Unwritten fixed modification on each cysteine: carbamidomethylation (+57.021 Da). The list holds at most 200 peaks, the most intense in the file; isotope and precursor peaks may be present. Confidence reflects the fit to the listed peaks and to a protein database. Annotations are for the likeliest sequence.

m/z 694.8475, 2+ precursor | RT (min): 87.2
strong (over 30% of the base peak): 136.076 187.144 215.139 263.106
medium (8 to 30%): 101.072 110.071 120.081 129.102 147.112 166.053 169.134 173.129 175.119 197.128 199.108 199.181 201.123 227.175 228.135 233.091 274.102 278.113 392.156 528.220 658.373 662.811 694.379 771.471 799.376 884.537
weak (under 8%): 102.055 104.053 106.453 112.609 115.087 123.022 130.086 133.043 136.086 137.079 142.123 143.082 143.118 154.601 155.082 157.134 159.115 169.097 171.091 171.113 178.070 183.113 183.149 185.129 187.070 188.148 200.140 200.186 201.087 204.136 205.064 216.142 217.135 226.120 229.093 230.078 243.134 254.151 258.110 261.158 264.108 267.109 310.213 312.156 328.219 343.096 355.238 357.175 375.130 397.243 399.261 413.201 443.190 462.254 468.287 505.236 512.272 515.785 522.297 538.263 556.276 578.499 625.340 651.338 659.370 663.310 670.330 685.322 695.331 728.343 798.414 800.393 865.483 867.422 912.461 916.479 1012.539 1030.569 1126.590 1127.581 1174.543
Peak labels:
mz,ion
166.053,y1 +M(ox)
263.106,y2 +P
215.139,b2 +TI
328.219,b3 +I
399.261,b4 +A
865.483,b8
1012.539,b9 +F
1126.590,b10 +N
199.108,y2-CH4SO
197.128,b2-H2O
310.213,b3-H2O
187.144,a2
528.220,int(HEFN)
102.055,imm(E)
104.053,imm(M)
110.071,imm(H)
120.081,imm(F)
188.148,a2 isotope
216.142,b2 isotope
264.108,y2 isotope
1127.581,b10 isotope
Possible peptides: {"TIIASLHEFNPM(ox)": "90%", "TIIASLHEFNP(ox)M": "10%"}
Modified residues: oxidation on M12 | Explained intensity: 40% | Bonds covered: 7 of 11 | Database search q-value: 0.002 | Observed mass: 1387.680 Da | Termini: one end was not made by the enzyme | Stretches of unproven order: T1-I2, S5-E8

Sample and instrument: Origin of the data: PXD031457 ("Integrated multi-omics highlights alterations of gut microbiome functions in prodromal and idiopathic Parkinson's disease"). Proteins were cut into peptides with trypsin. Acquisition instrument: Q Exactive HF.